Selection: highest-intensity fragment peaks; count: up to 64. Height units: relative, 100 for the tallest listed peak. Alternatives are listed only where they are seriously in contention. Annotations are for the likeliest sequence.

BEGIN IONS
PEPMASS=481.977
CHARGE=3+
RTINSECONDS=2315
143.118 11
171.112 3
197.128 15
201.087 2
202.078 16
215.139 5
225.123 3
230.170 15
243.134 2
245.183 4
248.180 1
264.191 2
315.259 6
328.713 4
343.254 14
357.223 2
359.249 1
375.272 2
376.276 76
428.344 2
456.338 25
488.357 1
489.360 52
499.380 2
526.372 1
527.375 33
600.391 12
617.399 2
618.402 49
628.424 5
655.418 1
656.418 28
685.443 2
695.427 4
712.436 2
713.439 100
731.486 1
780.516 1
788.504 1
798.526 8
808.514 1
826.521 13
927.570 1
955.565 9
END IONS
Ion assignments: 376.276 (y1 +K[TMT6plex]), 489.360 (y2 +L), 245.183 (y2++), 618.402 (y3 +E), 731.486 (y4 +I), 788.504 (y5 +G), 343.254 (b1 +[TMT6plex]-L), 456.338 (b2 +L), 527.375 (b3 +A), 656.418 (b4 +E), 713.439 (b5 +G), 826.521 (b6 +I), 955.565 (b7 +E), 359.249 (y1-NH3), 600.391 (y3-H2O), 695.427 (b5-H2O), 808.514 (b6-H2O), 315.259 (a1), 428.344 (a2), 499.380 (a3), 628.424 (a4), 685.443 (a5), 798.526 (a6), 927.570 (a7), 143.118 (int(GI-CO)), 171.112 (int(GI)), 201.087 (int(AE)), 215.139 (int(IE-CO)), 225.123 (int(IE-H2O)), 243.134 (int(IE)), 230.170 (tag ion)
Candidate sequences:
1. [TMT6plex]-LLAEGIELK[TMT6plex]: near certain
PTMs: a TMT 6/10/11-plex tag on the N-terminus and a TMT 6/10/11-plex tag on K9
Molecular formula: C61[13C]8H120N12[15N]2O18
Theoretical neutral mass: 1442.9114 Da
Cleavages seen: 8 of 8
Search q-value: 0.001
Measured neutral mass: 1442.909 Da

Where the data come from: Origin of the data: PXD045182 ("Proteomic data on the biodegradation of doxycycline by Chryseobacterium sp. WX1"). The biological source of the sample is Chryseobacterium sp. P567. Sample details: strain: WX1; material: cells; time: 24 h; medium: doxycycline degradation medium. The protease here was trypsin. Acquired on Orbitrap Exploris 480 with HCD.